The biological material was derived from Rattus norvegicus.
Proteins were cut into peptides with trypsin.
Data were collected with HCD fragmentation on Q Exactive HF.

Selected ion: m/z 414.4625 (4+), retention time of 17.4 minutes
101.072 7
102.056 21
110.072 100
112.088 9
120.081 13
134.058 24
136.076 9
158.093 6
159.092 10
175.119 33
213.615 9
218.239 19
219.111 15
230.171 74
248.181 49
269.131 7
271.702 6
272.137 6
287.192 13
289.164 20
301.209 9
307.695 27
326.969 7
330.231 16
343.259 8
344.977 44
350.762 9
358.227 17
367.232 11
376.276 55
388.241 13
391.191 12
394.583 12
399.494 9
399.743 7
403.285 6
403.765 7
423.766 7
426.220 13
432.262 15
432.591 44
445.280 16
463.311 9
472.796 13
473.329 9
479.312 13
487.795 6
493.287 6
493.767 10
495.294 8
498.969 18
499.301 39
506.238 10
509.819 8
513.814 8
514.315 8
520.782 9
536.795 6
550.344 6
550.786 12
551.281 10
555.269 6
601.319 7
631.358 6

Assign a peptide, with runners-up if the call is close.
[TMT6plex]-RLDWEGNEHNR
Reliability: 99%

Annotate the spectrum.
175.119 y1, 289.164 y2, 426.220 y3, 213.615 y3(2+), 555.269 y4, 307.695 b3(2+), 493.767 b6(2+), 550.786 b7(2+), 158.093 y1-NH3, 272.137 y2-NH3, 269.131 y4-H2O(2+), 102.056 imm E, 110.072 imm H, 112.088 imm R-NH3, 159.092 imm W, 230.171 intact tag

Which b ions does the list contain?
b3, b6 and b7.

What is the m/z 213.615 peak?
At m/z 213.615 the ion is y3(2+), which denotes the last 3 residues (HNR), charge 2+.

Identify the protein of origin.
Bromodomain and WD repeat domain containing 1 (Brwd1, A0ABK0LKM2), residues 51 to 61.

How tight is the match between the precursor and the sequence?
We calculate m/z 414.4616, so the error is +2.1 ppm.